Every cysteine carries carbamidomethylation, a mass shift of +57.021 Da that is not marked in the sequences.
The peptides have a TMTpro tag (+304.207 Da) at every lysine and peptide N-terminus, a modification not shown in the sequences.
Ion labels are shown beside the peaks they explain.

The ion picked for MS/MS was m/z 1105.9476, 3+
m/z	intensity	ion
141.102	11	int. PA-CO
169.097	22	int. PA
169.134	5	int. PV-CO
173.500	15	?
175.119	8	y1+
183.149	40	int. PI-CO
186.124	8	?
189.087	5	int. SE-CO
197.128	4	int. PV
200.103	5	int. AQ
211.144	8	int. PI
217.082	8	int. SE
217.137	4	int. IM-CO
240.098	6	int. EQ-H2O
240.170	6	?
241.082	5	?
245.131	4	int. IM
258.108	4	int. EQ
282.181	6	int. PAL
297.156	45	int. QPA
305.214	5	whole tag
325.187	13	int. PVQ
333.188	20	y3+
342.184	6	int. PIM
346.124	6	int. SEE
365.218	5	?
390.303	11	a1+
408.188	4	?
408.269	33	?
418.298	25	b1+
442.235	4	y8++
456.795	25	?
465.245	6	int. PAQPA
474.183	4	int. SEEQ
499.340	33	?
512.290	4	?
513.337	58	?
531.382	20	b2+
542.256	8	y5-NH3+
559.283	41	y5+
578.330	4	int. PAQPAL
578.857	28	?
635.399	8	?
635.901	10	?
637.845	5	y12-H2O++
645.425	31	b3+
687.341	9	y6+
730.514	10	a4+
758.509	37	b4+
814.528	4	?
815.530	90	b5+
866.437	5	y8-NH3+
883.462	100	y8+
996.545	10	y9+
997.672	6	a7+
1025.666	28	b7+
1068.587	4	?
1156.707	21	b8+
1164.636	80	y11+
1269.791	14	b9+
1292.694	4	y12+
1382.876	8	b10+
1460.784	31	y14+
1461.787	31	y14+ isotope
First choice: IINLGPIMLISEEQPAQPALPVQPEGTR, 99%
PTMs: only the fixed ones
Formula: C142[13C]7H248N36[15N]2O44S
Theoretical neutral mass: 3314.8233 Da
Error: -0.7 ppm
Order not fixed by the main ion series: P6-I7, S11-Q14, P15-A16, P18-A19, P21-V22, P24-E25, G26-T27

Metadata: Derived from Rattus norvegicus. Sample conditions: material: whole brain. Proteolytic enzyme: trypsin. Acquired on Orbitrap Fusion with HCD.